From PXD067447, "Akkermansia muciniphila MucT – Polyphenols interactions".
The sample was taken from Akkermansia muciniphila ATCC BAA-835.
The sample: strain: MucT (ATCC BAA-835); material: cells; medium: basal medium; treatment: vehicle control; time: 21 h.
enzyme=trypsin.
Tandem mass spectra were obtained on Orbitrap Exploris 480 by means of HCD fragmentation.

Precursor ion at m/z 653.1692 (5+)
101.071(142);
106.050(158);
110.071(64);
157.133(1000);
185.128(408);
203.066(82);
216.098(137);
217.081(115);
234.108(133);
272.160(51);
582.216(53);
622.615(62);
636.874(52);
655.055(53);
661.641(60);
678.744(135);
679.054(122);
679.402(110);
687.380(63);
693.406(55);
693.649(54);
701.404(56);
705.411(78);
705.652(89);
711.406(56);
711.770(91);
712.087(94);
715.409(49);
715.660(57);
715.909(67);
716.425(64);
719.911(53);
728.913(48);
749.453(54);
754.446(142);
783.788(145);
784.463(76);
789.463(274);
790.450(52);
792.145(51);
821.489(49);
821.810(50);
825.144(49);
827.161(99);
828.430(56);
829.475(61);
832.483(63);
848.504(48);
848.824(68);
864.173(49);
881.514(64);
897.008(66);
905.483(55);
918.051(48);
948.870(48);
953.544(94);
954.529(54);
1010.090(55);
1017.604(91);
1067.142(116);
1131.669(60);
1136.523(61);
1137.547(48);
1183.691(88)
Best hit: ALSDGPNQIPLHLLEGVLKRLQSIHQAVQS
Probability correct: 90%
Modified residues: none; Formula: C144H241N43O43; Theoretical neutral mass: 3260.7993 Da; Bond coverage: 12 of 29; Protein match: 3-deoxy-8-phosphooctulonate synthase (Amuc_0676, B2UPX8); Species: Akkermansia muciniphila; Precursor neutral mass: 3260.810 Da
Peak labels:
m/z 106.050: y1 +S
m/z 234.108: y2 +Q
m/z 754.446: y13²⁺
m/z 832.483: y15²⁺ +GV
m/z 897.008: y16²⁺ +E
m/z 953.544: y17²⁺ +L
m/z 1010.090: y18²⁺ +L
m/z 1183.691: y21²⁺ +PLH
m/z 789.463: y21³⁺
m/z 827.161: y22³⁺ +I
m/z 185.128: b2 +AL
m/z 272.160: b3 +S
m/z 828.430: b16²⁺
m/z 216.098: y2-H2O
m/z 217.081: y2-NH3
m/z 157.133: a2
m/z 203.066: internal SD
m/z 101.071: imm. Q
m/z 110.071: imm. H